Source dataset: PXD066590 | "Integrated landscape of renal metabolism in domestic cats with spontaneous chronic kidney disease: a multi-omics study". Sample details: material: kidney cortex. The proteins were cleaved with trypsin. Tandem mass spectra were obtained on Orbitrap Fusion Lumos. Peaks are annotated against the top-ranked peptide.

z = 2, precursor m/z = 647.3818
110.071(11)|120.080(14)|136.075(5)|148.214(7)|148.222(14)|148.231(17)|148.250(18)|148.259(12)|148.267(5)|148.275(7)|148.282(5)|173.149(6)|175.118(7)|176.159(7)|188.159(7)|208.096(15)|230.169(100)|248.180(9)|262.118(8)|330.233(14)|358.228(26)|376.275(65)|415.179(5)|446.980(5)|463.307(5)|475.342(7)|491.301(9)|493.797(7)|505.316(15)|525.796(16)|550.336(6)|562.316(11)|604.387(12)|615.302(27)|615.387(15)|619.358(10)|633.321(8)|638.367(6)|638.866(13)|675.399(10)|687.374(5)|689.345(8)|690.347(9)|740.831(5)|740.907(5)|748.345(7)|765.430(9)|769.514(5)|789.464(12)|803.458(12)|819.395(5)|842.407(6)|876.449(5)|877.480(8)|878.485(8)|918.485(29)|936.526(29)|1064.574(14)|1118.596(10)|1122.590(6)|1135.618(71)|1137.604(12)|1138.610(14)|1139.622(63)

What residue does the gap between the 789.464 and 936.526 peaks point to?
Delta = 147.062; match: phenylalanine (F) (residue mass 147.068).

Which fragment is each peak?
immonium F (120.080), tag ion (230.169), a1 (330.233), b1 (358.228), y1 (376.275), y2 (491.301), b3 (562.316), y3 (619.358), precursor-H2O 2+ (638.367), precursor-NH3 2+ (638.866), b4 (675.399), y5 (789.464), b5 (803.458), b6 (918.485), y6 (936.526)

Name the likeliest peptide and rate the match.
[TMT6plex]-QFGLQDK[TMT6plex]
Confidence: 0.99

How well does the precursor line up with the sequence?
Referenced to the computed m/z of 647.3820, the error is -0.3 ppm.